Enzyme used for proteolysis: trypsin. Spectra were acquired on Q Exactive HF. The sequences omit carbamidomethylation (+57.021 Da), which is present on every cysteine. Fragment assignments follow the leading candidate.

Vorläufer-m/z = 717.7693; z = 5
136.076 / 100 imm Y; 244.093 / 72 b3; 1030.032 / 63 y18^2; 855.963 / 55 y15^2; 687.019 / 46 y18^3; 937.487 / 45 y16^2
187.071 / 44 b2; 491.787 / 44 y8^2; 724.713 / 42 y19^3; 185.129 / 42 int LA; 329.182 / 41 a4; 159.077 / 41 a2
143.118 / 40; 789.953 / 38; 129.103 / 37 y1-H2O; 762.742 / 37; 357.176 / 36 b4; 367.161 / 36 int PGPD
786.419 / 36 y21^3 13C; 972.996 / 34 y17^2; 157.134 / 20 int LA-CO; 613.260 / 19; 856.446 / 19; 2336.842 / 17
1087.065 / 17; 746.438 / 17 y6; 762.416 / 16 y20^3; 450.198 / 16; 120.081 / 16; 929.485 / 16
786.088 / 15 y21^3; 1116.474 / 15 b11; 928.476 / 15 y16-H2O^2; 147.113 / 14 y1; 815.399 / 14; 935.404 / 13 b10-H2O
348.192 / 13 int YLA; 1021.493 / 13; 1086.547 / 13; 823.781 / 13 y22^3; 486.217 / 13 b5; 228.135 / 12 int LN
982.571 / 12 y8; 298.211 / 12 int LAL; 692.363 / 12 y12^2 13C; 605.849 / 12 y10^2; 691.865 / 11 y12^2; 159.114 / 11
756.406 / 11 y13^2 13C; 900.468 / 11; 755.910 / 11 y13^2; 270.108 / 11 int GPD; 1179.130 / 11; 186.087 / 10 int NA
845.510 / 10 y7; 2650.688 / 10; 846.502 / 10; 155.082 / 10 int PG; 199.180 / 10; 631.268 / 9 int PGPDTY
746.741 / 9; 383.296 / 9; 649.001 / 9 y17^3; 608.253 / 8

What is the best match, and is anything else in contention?
DAGIEPGPDTYLALLNAYAEKGDIDHVKQTLEK (0.99)

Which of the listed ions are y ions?
y1, y6, y7, y8, y10, y12, y13, y15, y16, y17, y18, y19, y20, y21 and y22.

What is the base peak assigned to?
At m/z 136.076 the ion is imm Y, which denotes the immonium ion of tyrosine.